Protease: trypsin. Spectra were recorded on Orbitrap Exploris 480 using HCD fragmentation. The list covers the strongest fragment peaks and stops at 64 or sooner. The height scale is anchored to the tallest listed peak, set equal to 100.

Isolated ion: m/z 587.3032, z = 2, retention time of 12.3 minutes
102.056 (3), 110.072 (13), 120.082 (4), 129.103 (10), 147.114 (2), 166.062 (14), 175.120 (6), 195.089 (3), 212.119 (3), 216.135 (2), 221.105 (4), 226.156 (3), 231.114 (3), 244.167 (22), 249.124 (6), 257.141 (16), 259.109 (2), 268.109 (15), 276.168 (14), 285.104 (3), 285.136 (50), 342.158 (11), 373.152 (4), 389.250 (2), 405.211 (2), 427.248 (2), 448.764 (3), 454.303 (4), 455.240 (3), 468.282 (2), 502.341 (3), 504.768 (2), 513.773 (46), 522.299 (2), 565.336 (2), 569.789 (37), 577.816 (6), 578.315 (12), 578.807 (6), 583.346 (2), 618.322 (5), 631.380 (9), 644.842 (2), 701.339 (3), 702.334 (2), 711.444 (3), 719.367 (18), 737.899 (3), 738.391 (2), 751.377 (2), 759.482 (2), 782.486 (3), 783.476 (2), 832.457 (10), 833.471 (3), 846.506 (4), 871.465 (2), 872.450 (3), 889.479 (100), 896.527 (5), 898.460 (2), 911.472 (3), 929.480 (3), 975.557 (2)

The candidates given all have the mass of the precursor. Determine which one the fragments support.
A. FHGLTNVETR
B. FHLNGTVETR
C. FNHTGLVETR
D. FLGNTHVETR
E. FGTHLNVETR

Select A (FHGLTNVETR). How many b and y ions match? 11 for A, 6 for B, 4 for C, 4 for D and 5 for E.

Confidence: 90%
Annotated peaks:
175.120  y1
276.168  y2
405.211  y3
618.322  y5
719.367  y6
832.457  y7
889.479  y8
513.773  y9^2
285.136  b2
342.158  b3
455.240  b4
871.465  y8-H2O
872.450  y8-NH3
504.768  y9-H2O^2
257.141  a2
427.248  a4
195.089  internal-HG
102.056  immonium E
110.072  immonium H
120.082  immonium F
Probably co-isolated: EFNAKEPLPK/2 at m/z 586.82, with y1 147.114, y2 244.167, y4 454.303, y5 583.346, y6 711.444, y7 782.486, y8 896.527, b8 929.480